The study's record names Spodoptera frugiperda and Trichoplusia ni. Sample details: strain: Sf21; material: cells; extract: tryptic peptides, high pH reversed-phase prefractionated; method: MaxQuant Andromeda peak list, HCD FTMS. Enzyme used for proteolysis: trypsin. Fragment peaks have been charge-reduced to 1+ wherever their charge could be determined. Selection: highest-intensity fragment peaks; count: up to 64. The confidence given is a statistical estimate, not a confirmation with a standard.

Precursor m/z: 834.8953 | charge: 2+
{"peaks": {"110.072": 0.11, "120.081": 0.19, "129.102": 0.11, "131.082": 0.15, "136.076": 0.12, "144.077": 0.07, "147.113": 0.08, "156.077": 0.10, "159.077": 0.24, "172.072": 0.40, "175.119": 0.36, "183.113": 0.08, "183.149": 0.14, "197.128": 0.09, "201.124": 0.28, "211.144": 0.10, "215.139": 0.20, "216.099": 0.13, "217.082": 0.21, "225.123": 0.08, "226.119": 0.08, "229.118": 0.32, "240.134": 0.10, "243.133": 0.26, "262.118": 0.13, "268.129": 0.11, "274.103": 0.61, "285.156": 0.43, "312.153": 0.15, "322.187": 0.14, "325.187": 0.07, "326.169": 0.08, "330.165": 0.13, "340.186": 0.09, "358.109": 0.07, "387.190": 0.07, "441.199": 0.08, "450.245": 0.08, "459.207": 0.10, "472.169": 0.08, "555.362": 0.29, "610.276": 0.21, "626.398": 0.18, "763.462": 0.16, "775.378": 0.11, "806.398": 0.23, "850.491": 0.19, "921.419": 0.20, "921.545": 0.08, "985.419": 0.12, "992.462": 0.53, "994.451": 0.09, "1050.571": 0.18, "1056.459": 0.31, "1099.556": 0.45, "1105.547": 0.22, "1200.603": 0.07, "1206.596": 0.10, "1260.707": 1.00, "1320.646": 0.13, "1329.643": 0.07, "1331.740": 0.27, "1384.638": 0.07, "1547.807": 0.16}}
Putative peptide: NGLNTLADM[+15.9949]IC[+57.0215]QFR
Confidence: 99%
Mods: oxidation on M9 and carbamidomethylation on C11
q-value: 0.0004
Neutral mass: 1667.776 Da
Matched peaks: 120.08 [immonium F]; 144.08 [a2]; 172.07 [b2]; 175.12 [y1]; 268.13 [b3-NH3]; 285.16 [b3]; 322.19 [y2]; 450.25 [y3]; 610.28 [y4]; 806.40 [y6-CH4SO]; 921.42 [y7-CH4SO]; 985.42 [y7]; 992.46 [y8-CH4SO]; 1056.46 [y8]; 1105.55 [y9-CH4SO]; 1206.60 [y10-CH4SO]; 1384.64 [y11]